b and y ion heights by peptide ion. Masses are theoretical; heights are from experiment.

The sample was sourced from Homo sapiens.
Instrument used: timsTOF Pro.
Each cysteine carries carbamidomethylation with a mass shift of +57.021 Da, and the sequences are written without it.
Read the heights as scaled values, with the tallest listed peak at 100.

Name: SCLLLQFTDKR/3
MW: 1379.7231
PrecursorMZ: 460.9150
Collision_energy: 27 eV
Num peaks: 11
248.070 38 b2
303.214 59 y2
361.154 35 b3
510.795 65 y8++
519.289 49 y4
567.338 84 y9++
587.322 46 b5
666.357 100 y5
794.416 48 y6
907.500 87 y7
1020.584 14 y8

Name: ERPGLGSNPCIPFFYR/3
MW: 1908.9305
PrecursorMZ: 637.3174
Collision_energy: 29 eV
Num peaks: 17
365.190 36 y5++
421.732 23 y6++
454.733 36 b9++
534.748 59 b10++
550.273 66 y8++
553.309 34 b5
591.290 78 b11++
632.319 33 y4
697.363 42 b7
713.351 22 b13++
729.372 100 y5
811.406 32 b8
842.456 21 y6
1002.487 5 y7
1068.489 41 b10
1099.539 43 y8
1181.573 17 b11

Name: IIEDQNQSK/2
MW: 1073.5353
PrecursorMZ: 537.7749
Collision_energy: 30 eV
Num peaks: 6
234.145 100 y2
476.246 34 y4
604.305 13 y5
719.332 46 y6
848.374 91 y7
961.458 33 y8

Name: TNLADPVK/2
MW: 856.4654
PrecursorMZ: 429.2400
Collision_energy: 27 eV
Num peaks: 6
216.098 77 b2
343.234 66 y3
458.261 100 y4
529.298 46 y5
642.382 38 y6
756.425 81 y7

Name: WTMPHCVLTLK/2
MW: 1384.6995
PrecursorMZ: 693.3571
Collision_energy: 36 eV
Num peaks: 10
361.245 80 y3
516.228 100 b4
573.397 81 y5
653.286 40 b5
733.428 83 y6
870.487 58 y7
912.385 24 b7
967.539 90 y8
1025.470 57 b8
1098.580 45 y9

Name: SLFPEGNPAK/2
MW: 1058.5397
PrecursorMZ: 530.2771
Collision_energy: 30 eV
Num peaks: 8
218.150 49 y2
348.192 54 b3
429.246 26 y4
486.267 27 y5
615.310 53 y6
712.362 100 y7
859.431 39 y8
972.515 27 y9

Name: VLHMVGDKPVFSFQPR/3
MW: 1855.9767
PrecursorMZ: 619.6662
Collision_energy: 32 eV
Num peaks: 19
272.172 36 y2
350.219 53 b3
481.259 37 b4
489.264 53 y8++
489.266 56 b9++
547.299 49 y4
580.328 27 b5
634.331 28 y5
637.349 38 b6
639.336 46 y11++
688.870 45 y12++
752.376 41 b7
754.390 62 y13++
781.399 100 y6
822.919 55 y14++
880.468 46 y7
880.471 46 b8
977.520 50 y8
977.524 33 b9

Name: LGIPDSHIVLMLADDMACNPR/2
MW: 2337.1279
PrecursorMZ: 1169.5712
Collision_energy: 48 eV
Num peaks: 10
748.323 45 y6
833.452 100 b8
863.350 42 y7
932.520 89 b9
978.377 55 y8
1049.414 59 y9
1162.498 21 y10
1176.645 44 b11
1406.623 24 y12
1505.691 66 y13

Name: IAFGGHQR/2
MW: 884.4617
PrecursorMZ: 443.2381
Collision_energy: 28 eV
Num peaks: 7
303.178 41 y2
440.236 29 y3
497.258 62 y4
554.279 100 y5
583.299 22 b6
701.348 62 y6
772.385 94 y7

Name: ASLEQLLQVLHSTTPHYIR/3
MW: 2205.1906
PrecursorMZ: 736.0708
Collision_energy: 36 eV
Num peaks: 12
612.828 89 y10++
685.378 92 y5
726.391 50 y12++
761.417 42 b14++
786.426 22 y6
839.475 89 y14++
883.488 83 b8
968.026 100 y16++
974.505 8 y8
1024.568 21 y17++
1111.564 73 y9
1232.700 53 b11